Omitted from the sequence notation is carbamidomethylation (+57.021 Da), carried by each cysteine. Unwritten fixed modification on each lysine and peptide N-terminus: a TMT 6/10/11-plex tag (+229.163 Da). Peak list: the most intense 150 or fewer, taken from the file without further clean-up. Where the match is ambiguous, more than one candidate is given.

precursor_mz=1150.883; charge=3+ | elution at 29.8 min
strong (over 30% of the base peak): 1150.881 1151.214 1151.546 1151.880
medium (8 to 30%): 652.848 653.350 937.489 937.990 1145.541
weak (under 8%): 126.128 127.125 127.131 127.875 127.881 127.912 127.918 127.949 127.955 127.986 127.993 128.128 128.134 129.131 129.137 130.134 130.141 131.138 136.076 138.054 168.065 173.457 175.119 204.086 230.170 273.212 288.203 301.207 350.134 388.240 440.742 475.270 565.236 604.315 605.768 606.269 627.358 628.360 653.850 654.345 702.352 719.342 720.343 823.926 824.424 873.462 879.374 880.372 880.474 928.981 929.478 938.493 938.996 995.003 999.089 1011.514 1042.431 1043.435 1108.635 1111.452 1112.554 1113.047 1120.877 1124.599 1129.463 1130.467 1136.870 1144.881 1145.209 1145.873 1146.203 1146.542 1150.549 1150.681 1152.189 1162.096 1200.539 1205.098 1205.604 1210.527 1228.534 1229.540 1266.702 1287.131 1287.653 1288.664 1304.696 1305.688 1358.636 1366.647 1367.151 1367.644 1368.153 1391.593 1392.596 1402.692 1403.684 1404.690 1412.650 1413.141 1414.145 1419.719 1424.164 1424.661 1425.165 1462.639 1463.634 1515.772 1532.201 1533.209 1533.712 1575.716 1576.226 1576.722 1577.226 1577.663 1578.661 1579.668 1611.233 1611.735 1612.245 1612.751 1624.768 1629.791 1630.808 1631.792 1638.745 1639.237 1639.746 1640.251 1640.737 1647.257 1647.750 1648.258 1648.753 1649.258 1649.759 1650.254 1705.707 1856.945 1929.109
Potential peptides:
1. ASSEN[Deamidated]CYSVYADQVNIDYLMNRPQNLR, 99%
Theoretical neutral mass: 3449.6183 Da
Matched intensity: 83%
Bonds covered: 19 of 26
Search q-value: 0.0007
Source protein: A-kinase anchor protein 4 (AKAP4, Q5JQC9)
Protein positions: 150-176
Protein's organism: Homo sapiens
Fragment annotation: 126.128 is tag reporter | 127.125 is tag reporter | 127.131 is tag reporter | 128.128 is tag reporter | 128.134 is tag reporter | 129.131 is tag reporter | 129.137 is tag reporter | 130.134 is tag reporter | 130.141 is tag reporter | 131.138 is tag reporter | 136.076 is imm. Y | 175.119 is y1 | 230.170 is cleaved tag | 273.212 is a1 | 288.203 is y2 | 301.207 is b1 | 350.134 is internal YAD | 388.240 is b2 | 440.742 is y7-NH3++ | 475.270 is b3 | 604.315 is b4 | 627.358 is y5 | 628.360 is y5 M+1 | 652.848 is y10++ | 653.350 is y10++ M+1 | 653.850 is y10++ M+2 | 719.342 is b5 | 720.343 is b5 M+1 | 823.926 is y13++ | 824.424 is y13++ M+1 | 873.462 is y14++ | 879.374 is b6 | 880.372 is b6 M+1 | 880.474 is y7-NH3 | 928.981 is y15-NH3++ | 929.478 is y15-NH3++ M+1 | 937.489 is y15++ | 937.990 is y15++ M+1 | 938.493 is y15++ M+2 | 938.996 is y15++ M+3 | 995.003 is y16++ | 1011.514 is y8-NH3 | 1042.431 is b7 | 1043.435 is b7 M+1 | 1111.452 is b8-H2O | 1124.599 is y9-NH3 | 1129.463 is b8 | 1130.467 is b8 M+1 | 1144.881 is precursor-H2O+++ | 1145.209 is precursor-NH3+++ | 1145.541 is precursor-NH3+++ M+1 | 1145.873 is precursor-NH3+++ M+2 | 1146.203 is precursor-NH3+++ M+3 | 1150.881 is precursor+++ | 1151.214 is precursor+++ M+1 | 1151.546 is precursor+++ M+2 | 1151.880 is precursor+++ M+3 | 1200.539 is a9 | 1205.098 is y20++ | 1205.604 is y20++ M+1 | 1210.527 is b9-H2O | 1228.534 is b9 | 1229.540 is b9 M+1 | 1287.653 is y10-NH3 | 1288.664 is y10-NH3 M+1 | 1304.696 is y10 | 1305.688 is y10 M+1 | 1366.647 is y22++ | 1367.151 is y22++ M+1 | 1367.644 is y22++ M+2 | 1368.153 is y22++ M+3 | 1391.593 is b10 | 1392.596 is b10 M+1 | 1402.692 is y11-NH3 | 1403.684 is y11-NH3 M+1 | 1404.690 is y11-NH3 M+2 | 1412.650 is b22++ | 1413.141 is b22++ M+1 | 1419.719 is y11 | 1424.164 is y23++ | 1424.661 is y23++ M+1 | 1425.165 is y23++ M+2 | 1462.639 is b11 | 1463.634 is b11 M+1 | 1515.772 is y12-NH3 | 1532.201 is y25++ | 1575.716 is y26++ | 1576.226 is y26++ M+1 | 1576.722 is y26++ M+2 | 1577.226 is y26++ M+3 | 1577.663 is b12 | 1578.661 is b12 M+1 | 1579.668 is b12 M+2 | 1705.707 is b13 | 1856.945 is y15-NH3

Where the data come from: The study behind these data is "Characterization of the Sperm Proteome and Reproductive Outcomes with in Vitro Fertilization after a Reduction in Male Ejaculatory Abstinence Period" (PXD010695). The sample material stems from Homo sapiens. Recorded for this sample: material: sperm from semen; clinical group: normal. Proteolytic enzyme: trypsin. Instrument used: Orbitrap Fusion. Fragmentation used: HCD.